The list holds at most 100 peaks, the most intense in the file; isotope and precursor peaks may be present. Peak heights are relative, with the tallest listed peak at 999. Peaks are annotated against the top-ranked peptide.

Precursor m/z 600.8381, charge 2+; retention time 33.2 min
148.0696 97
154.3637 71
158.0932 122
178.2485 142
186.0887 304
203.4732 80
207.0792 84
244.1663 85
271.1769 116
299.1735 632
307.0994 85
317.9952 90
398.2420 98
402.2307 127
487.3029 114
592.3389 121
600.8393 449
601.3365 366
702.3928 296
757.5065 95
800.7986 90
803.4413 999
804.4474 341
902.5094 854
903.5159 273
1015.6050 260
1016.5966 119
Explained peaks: 244.1663 y2, 487.3029 y4, 702.3928 y6, 803.4413 y7, 902.5094 y8, 1015.6050 y9, 186.0887 b2, 299.1735 b3, 398.2420 b4, 158.0932 a2, 271.1769 a3, 600.8393 precursor++, 601.3365 precursor++ isotope, 804.4474 y7 isotope, 903.5159 y8 isotope
Rank 1: NALVTSQSRPK, probability 0.99
Chemical formula: C50H89N17O17; Theoretical neutral mass: 1199.6622 Da; Error: -0.5 ppm; Bond coverage: 6 of 10; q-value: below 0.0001; Source protein: DNA damage-binding protein 1 (ddb-1, Q21554); Residues: 754-764; Protein's organism: Caenorhabditis elegans; Measured neutral mass: 1199.662 Da

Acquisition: Material from Caenorhabditis elegans was analysed. Sample details: material: whole body; genotype: wild type; treatment: Pseudomonas lurida MYb11; time: 12 h post L4 (young adult); medium: peptone-free medium plates. Protease: trypsin. Instrument and fragmentation method: Orbitrap Fusion Lumos, HCD.